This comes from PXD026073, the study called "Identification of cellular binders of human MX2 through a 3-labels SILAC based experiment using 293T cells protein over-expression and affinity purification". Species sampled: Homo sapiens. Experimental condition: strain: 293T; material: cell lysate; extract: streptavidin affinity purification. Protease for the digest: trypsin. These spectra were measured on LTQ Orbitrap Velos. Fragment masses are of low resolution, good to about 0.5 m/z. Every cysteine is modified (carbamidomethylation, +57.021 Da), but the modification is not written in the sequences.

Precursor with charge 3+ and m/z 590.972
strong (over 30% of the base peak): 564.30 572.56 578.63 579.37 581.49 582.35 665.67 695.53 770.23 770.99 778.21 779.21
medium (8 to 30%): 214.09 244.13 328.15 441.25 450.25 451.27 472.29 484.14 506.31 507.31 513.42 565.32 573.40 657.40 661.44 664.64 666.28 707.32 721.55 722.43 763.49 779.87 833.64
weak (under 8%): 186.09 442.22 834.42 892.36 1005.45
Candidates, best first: {"NVNLWDK[Label:13C(6)15N(2)]NSQGGPAPR[Label:13C(6)15N(4)]": 0.99}
Calculated monoisotopic mass: 1769.8928 Da | Backbone bonds with an ion: 7 of 15 | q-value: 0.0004 | Species: Homo sapiens | Observed mass: 1769.894 Da
Labelled peaks: 186.09: a2+, 214.09: b2+, 328.15: b3+, 441.25: b4+, 442.22: b4+ M+1, 450.25: y4+, 506.31: y10-H2O++, 507.31: y5+, 564.30: y6+, 572.56: y11++, 661.44: b12++, 665.67: y12++, 722.43: y13++, 779.87: y14++